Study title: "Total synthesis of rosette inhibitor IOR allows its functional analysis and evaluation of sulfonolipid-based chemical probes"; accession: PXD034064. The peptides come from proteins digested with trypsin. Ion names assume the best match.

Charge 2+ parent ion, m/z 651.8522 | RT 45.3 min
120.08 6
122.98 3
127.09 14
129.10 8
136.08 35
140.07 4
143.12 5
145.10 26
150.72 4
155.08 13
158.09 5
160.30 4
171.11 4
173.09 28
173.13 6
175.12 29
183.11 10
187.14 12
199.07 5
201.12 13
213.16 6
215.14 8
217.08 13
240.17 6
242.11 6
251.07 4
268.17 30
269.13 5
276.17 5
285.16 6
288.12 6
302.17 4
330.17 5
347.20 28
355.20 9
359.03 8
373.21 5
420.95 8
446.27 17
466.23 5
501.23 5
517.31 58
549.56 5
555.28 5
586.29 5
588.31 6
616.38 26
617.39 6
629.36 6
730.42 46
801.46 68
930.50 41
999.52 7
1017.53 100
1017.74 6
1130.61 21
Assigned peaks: 1017.53 is y10, 801.46 is y8, 517.31 is y5, 730.42 is y7, 930.50 is y9, 268.17 is b3-H2O, 175.12 is y1, 347.20 is y3, 173.09 is b2, 145.10 is a2, 616.38 is y6, 1130.61 is y11, 446.27 is y4, 217.08 is int(SE), 155.08 is b2-H2O, 201.12 is int(LS), 187.14 is int(TL-CO), 183.11 is int(LS-H2O), 355.20 is b4-H2O, 215.14 is int(TL), 999.52 is y10-H2O, 173.13 is int(LS-CO), 285.16 is int(ANV), 288.12 is int(SEA), 373.21 is b4, 199.07 is int(SE-H2O), 143.12 is int(VA-CO), 276.17 is y2, 158.09 is y1-NH3, 171.11 is int(VA)
Interpretation: ATLSEANVAVATR (0.99)
Modifications: none; Formula: C54H95N17O20; Mass error: -3.1 ppm; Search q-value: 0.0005; Residues whose order the peaks leave open: A1-T2